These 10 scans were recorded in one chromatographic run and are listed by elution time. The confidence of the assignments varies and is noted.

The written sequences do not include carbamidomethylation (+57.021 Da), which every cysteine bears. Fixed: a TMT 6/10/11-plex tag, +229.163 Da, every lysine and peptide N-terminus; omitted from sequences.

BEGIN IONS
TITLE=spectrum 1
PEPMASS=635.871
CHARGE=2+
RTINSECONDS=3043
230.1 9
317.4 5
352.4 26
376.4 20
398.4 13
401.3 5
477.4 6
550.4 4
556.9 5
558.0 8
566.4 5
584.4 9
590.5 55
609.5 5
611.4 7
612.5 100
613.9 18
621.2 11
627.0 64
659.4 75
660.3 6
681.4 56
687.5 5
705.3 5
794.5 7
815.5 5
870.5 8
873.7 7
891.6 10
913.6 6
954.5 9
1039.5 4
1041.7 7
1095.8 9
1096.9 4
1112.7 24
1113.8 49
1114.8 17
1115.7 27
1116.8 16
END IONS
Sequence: not identified

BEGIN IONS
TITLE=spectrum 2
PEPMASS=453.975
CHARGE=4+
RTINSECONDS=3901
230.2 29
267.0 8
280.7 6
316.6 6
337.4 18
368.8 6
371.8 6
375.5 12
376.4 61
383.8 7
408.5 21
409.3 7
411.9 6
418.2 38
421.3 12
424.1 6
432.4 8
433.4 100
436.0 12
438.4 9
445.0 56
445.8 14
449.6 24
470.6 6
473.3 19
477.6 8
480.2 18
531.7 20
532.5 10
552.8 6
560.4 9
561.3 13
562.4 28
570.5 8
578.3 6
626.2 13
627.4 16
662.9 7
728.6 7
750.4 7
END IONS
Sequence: WGSNELPAEEGK with a calcium ion in place of two protons (+37.947 Da); the site is not settled
Conf.: fairly high, 90%
Protein match: Sarcoplasmic/endoplasmic reticulum calcium ATPase 2 (Atp2a2, O55143)
Protein positions: 36-47
What each peak is: 376.4 y1, 433.4 y2, 562.4 y3, 570.5 y8++, 627.4 y9++, 473.3 b2, 560.4 b3, 421.3 y6-H2O++ or b5++, 449.6 prec-H2O++++

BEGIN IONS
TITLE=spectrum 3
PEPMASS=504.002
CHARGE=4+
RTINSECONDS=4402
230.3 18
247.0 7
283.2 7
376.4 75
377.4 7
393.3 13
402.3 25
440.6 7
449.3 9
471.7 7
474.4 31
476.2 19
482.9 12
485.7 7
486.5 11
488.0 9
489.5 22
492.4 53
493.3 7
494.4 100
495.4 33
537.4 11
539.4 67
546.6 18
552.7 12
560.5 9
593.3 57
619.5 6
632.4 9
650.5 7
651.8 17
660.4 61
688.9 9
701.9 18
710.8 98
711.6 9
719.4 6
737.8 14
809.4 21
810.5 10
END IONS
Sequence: YTVTDLQAGEEYK with a calcium ion in place of two protons (+37.947 Da); the site is not settled
Conf.: fairly high, 90%
Protein match: Titin (Ttn, A2ASS6)
Protein positions: 30102-30114
What each peak is: 376.4 y1, 539.4 y2, 546.6 y7++, 660.4 y9++, 710.8 y10++, 393.3 b1, 494.4 b2, 593.3 b3, 809.4 b5, 737.8 b11++, 650.5 y3-H2O, 537.4 y7-H2O++, 701.9 y10-H2O++, 377.4 y1 M+1, 495.4 b2 M+1, 810.5 b5 M+1

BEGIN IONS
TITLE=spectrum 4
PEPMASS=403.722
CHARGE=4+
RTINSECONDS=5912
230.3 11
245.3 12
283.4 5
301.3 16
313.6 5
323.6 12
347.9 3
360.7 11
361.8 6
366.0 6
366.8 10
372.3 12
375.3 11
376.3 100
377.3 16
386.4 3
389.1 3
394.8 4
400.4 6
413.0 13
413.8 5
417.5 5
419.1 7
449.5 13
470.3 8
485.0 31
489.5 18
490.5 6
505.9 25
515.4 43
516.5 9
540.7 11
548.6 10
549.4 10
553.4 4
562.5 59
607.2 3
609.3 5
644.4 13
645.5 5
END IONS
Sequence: AVDEAADALLK, carrying a calcium ion in place of two protons (+37.947 Da) at an undetermined site
Conf.: fairly high, 90%
Protein match: MICOS complex subunit Mic60 (Immt, Q8CAQ8)
Protein positions: 286-296
What each peak is: 376.3 y1, 489.5 y2, 245.3 y2++, 449.5 y6++, 485.0 y7++, 301.3 b1, 400.4 b2, 515.4 b3, 644.4 b4, 470.3 b7++, 505.9 b8++, 562.5 b9++, 553.4 b9-H2O++, 372.3 a2, 377.3 y1 M+1, 490.5 y2 M+1, 516.5 b3 M+1, 645.5 b4 M+1

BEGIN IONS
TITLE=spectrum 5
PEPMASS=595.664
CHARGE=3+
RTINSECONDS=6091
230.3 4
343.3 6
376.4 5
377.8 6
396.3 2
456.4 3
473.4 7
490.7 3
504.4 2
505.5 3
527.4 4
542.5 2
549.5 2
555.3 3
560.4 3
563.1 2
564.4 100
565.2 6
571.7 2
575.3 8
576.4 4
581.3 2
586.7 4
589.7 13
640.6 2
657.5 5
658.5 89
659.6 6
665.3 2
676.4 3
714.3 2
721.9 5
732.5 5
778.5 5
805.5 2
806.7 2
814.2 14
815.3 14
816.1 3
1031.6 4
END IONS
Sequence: LISDFPEATSPK, carrying a sodium ion in place of a proton (+21.982 Da) at an undetermined site
Conf.: fairly high, 90%
Protein match: Kininogen-1 (Kng1, O08677)
Protein positions: 619-630
What each peak is: 376.4 y1, 473.4 y2, 560.4 y3, 732.5 y5, 564.4 y8++, 665.3 y10++, 721.9 y11++, 343.3 b1, 658.5 b4, 805.5 b5, 527.4 b7++, 563.1 b8++, 589.7 prec-H2O+++, 659.6 b4 M+1

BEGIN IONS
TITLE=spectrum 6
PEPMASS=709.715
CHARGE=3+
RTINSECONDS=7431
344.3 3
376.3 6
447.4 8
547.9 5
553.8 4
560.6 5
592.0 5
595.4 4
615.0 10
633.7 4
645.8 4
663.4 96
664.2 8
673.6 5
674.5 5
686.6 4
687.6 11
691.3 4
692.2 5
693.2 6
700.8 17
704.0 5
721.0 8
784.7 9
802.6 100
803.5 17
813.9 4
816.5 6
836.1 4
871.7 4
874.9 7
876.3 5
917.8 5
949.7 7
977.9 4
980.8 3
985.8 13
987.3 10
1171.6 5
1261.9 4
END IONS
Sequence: NLTEEMAGLDEIIAK, carrying a sodium ion in place of a proton (+21.982 Da) at an undetermined site
Conf.: fairly high, 90%
Protein match: Myosin-6 (Myh6, Q02566)
Protein positions: 979-993
What each peak is: 376.3 y1, 447.4 y2, 560.6 y3, 673.6 y4, 802.6 y5, 721.0 y11++, 836.1 y13++, 344.3 b1, 687.6 b4, 816.5 b5, 663.4 b10++, 784.7 b12++, 1171.6 b9-NH3, 803.5 y5 M+1

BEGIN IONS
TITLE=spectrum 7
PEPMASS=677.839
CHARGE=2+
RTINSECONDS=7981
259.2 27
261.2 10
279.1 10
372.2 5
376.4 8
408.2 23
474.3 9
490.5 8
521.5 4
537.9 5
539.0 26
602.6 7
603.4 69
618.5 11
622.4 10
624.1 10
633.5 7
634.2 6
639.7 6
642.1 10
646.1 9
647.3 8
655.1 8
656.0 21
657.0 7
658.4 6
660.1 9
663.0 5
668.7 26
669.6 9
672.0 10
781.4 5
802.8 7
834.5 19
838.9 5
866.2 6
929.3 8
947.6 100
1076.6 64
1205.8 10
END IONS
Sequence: FLQDTIEEM
Conf.: high, 99%
Elemental formula: C57[13C]4H96N11[15N]O20S
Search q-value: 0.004
Protein match: Mitochondrial proton/calcium exchanger protein (Letm1, Q9Z2I0)
Protein positions: 262-270
What each peak is: 279.1 y2, 408.2 y3, 521.5 y4, 622.4 y5, 490.5 b2, 618.5 b3, 834.5 b5, 947.6 b6, 1076.6 b7, 1205.8 b8, 261.2 y2-H2O, 668.7 prec-H2O++

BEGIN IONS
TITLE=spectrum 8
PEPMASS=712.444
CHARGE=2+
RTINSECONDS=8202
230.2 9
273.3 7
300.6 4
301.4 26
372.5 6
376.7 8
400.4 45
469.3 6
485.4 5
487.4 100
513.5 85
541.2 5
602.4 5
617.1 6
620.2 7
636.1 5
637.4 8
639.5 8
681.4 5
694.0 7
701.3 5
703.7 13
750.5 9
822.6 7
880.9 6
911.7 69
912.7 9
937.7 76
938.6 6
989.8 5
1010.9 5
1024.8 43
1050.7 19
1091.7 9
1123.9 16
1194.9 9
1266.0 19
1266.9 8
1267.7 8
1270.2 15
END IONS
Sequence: AVLPVLDLAQR
Conf.: high, 99%
Elemental formula: C62[13C]4H115N16[15N]O17
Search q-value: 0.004
Protein match: NADH dehydrogenase [ubiquinone] flavoprotein 2, mitochondrial (Ndufv2, Q9D6J6)
Protein positions: 77-87
What each peak is: 487.4 y4, 602.4 y5, 911.7 y8, 1024.8 y9, 1123.9 y10, 301.4 b1, 400.4 b2, 513.5 b3, 822.6 b6, 937.7 b7, 1050.7 b8, 469.3 y4-H2O, 273.3 a1, 372.5 a2, 485.4 a3, 703.7 prec-H2O++, 912.7 y8 M+1, 938.6 b7 M+1

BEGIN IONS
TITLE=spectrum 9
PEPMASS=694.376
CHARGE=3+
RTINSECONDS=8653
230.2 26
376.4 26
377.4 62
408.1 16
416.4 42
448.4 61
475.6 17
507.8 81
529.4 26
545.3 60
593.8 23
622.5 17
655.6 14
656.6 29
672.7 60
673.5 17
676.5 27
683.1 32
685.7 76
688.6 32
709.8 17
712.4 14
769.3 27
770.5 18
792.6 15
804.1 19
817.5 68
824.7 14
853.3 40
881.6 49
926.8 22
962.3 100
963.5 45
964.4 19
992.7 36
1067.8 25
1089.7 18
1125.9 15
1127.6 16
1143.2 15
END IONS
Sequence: FAPPQPAEPWSFVK with a sodium ion in place of a proton (+21.982 Da); the site is not settled
Conf.: fairly high, 90%
What each peak is: 376.4 y1, 475.6 y2, 622.5 y3, 992.7 y6, 656.6 y9++, 769.3 y11++, 817.5 y12++, 853.3 y13++, 377.4 b1, 448.4 b2, 770.5 b5, 1089.7 b8, 545.3 b8++, 593.8 b9++, 804.1 b12++, 688.6 prec-H2O+++

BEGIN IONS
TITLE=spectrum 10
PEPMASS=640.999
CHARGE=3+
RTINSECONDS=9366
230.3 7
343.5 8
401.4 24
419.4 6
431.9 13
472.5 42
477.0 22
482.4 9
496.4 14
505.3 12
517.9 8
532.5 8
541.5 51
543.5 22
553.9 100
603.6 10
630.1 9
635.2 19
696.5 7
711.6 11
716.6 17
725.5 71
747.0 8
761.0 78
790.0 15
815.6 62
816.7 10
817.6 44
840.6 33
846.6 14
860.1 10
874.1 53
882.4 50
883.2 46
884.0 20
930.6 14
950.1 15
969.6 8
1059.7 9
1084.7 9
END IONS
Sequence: LEAPAEEDVWEILR and a sodium ion in place of a proton (+21.982 Da), position not fixed by the fragments
Conf.: fairly high, 90%
Protein match: Myosin-binding protein C, cardiac-type (Mybpc3, O70468)
Protein positions: 309-322
What each peak is: 401.4 y3, 716.6 y5, 815.6 y6, 477.0 y7++, 541.5 y8++, 725.5 y12++, 790.0 y13++, 343.5 b1, 472.5 b2, 543.5 b3, 711.6 b5, 840.6 b6, 969.6 b7, 553.9 b8++, 603.6 b9++, 696.5 b10++, 761.0 b11++, 817.6 b12++, 874.1 b13++, 532.5 y8-H2O++, 635.2 prec-H2O+++, 816.7 y6 M+1

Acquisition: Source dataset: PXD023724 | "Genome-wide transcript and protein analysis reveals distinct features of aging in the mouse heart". organism=Mus musculus. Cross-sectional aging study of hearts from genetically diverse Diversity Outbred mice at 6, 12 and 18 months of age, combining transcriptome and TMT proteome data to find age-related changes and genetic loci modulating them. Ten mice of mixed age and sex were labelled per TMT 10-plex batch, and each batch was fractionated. Whole hearts lysed in SDS buffer, reduced/alkylated, methanol/chloroform precipitated, Lys-C/trypsin digested, TMT 10-plex labelled, basic reversed-phase fractionated into 24 fractions, LC-MS/MS on Orbitrap Fusion. Sample details: strain: Diversity Outbred; material: heart; mixed in run: 10 mice of ages 6, 12 and 18 months, both sexes. Proteins were cut into peptides with trypsin. Setup: Orbitrap Fusion, CID. Fragments were measured at unit resolution, so match them within 0.5 m/z.